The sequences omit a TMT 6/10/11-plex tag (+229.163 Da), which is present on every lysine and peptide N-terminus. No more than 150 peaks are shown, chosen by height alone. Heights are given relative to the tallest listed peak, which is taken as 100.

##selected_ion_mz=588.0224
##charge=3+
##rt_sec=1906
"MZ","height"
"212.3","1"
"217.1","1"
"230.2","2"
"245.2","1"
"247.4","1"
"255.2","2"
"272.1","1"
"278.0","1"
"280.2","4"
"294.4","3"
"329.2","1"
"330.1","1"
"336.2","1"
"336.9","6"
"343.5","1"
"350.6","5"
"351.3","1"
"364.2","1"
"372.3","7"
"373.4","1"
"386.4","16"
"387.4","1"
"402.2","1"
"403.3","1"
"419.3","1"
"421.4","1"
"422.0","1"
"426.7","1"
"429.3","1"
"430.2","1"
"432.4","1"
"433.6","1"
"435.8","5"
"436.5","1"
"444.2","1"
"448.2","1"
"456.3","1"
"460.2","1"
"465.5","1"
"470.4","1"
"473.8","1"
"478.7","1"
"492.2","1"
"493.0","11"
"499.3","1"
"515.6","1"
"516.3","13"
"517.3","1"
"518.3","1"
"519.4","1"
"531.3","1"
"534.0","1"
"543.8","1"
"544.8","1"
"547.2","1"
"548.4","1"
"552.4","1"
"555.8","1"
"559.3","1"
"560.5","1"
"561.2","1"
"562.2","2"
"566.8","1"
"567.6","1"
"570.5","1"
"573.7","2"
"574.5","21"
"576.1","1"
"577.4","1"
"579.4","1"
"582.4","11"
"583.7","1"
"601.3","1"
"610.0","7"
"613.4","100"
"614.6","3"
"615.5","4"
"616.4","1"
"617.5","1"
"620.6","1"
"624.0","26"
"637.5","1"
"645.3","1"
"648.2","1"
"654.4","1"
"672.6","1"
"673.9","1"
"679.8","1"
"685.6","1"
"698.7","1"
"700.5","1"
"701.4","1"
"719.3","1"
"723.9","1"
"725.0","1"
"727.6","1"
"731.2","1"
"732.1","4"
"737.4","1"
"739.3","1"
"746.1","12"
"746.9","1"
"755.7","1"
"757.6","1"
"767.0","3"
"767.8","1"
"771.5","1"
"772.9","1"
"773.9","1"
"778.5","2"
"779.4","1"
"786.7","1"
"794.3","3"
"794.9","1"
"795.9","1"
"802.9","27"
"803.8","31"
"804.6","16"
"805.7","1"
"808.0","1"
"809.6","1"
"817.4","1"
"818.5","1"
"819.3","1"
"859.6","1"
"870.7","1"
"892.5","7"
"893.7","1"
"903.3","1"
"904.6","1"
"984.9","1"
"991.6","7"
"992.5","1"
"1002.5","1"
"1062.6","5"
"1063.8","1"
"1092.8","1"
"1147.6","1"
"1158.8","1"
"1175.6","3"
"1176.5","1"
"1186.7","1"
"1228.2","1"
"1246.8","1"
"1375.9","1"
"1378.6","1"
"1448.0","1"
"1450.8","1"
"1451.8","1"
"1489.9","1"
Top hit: KLAVNM(+31.99)VPFPR [high]
Formula: C75[13C]8H138N18[15N]2O19S
Intensity explained: 35%
Bond coverage: 8 of 10
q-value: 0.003
Assignments: 624.0 [b7++], 574.5 [b6++], 386.4 [b3++], 516.3 [y4+], 746.1 [b9++], 493.0 [b5++], 582.4 [parent-H2O+++], 892.5 [y7+], 991.6 [y8+], 1062.6 [y9+], 435.8 [b4++], 615.5 [y5+], 294.4 [b1++], 1175.6 [y10+], 255.2 [y2-NH3+], 778.5 [y6+], 992.5 [y8+ isotope], 616.4 [y5+ isotope], 517.3 [y4+ isotope], 1176.5 [y10+ isotope], 779.4 [y6+ isotope]

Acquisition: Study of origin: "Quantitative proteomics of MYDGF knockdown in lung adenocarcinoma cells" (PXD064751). Source species: Homo sapiens. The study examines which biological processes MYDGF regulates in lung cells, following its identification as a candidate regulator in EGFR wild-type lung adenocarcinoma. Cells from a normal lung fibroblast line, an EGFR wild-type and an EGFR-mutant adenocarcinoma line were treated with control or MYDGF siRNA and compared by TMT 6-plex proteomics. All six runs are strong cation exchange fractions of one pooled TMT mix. The proteins underwent trypsin digestion. How were the spectra acquired? On Orbitrap Fusion Lumos, using CID. The fragment scans are low resolution (about ±0.5 m/z).